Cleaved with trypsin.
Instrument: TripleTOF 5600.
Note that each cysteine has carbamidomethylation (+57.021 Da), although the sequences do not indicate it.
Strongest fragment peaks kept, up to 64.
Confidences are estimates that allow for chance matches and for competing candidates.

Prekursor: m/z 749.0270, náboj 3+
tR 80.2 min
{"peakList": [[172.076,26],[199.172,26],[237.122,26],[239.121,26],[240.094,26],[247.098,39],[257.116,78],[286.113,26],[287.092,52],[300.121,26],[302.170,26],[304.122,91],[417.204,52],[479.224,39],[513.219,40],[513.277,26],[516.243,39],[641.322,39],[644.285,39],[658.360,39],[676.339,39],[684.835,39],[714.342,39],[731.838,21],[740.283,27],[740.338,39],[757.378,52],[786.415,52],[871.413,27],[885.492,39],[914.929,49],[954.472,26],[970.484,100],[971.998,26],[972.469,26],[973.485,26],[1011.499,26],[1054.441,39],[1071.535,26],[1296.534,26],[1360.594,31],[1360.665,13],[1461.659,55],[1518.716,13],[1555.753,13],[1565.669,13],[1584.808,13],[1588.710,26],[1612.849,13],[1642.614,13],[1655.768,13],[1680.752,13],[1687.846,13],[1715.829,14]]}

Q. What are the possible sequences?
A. DTLGQEINVTCEVQQLLGNN, confident, 99%

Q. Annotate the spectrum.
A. 304.122: y3, 417.204: y4, 658.360: y6, 786.415: y7, 885.492: y8, 644.285: b6, 757.378: b7, 871.413: b8, 970.484: b9, 1071.535: b10, 1360.594: b12, 286.113: y3-H2O, 513.277: y5-NH3, 641.322: y6-NH3, 740.338: b7-NH3, 302.170: a3

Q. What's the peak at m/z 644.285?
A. You are looking at b6 at m/z 644.285, which corresponds to the first 6 residues (DTLGQE), charge 1+.